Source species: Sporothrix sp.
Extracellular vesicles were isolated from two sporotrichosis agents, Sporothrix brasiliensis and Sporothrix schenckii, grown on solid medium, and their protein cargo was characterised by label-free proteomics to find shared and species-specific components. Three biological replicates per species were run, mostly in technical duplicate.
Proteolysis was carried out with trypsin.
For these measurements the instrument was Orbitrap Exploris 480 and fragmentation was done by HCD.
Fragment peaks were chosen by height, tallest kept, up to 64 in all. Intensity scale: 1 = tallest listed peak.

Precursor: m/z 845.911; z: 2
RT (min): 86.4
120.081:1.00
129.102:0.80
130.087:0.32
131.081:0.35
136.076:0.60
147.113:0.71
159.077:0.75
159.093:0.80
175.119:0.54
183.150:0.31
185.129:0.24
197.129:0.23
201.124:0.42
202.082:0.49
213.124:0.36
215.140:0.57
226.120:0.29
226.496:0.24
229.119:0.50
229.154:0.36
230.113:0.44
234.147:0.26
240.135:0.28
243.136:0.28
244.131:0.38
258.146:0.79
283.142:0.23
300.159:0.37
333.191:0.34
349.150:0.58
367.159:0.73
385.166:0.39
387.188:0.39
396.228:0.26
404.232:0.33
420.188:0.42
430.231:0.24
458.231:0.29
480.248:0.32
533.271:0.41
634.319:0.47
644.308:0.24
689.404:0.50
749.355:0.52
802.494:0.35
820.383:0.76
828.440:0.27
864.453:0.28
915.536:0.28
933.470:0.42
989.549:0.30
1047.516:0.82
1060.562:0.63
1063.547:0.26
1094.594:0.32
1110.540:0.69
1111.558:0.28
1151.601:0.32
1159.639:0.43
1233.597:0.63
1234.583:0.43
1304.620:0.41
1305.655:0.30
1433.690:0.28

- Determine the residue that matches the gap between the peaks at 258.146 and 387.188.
  Spacing 129.042 -> glutamate (E), residue mass 129.043.

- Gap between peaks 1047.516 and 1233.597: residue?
  The distance between the peaks is 186.081, which fits the residue mass of tryptophan (W), 186.079.

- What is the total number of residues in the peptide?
  Length: 15 residues.

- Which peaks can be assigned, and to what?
  147.113,y1 +K
333.191,y2 +W
404.232,y3 +A
533.271,y4 +E
634.319,y5 +T
749.355,y6 +D
820.383,y7 +A
933.470,y8 +L
1047.516,y9 +N
1233.597,y10 +W
1304.620,y11 +A
1433.690,y12 +E
159.077,b2 +SA
258.146,b3 +V
387.188,b4 +E
458.231,b5 +A
644.308,b6 +W
129.102,y1-H2O
130.087,y1-NH3
240.135,b3-H2O
131.081,a2
430.231,a5
300.159,internal AVE
159.093,immonium W

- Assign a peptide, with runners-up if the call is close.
    SAVEAWNLADTEAWK (0.99)

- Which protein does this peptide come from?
  Uncharacterized protein (SEUCBS140593_001278, A0ABP0AXB4, Sporothrix eucalyptigena), residues 680 to 694; the same sequence is also encoded elsewhere (other genes: 2).

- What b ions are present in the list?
  b2, b3, b4, b5 and b6.

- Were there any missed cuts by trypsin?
  There are none.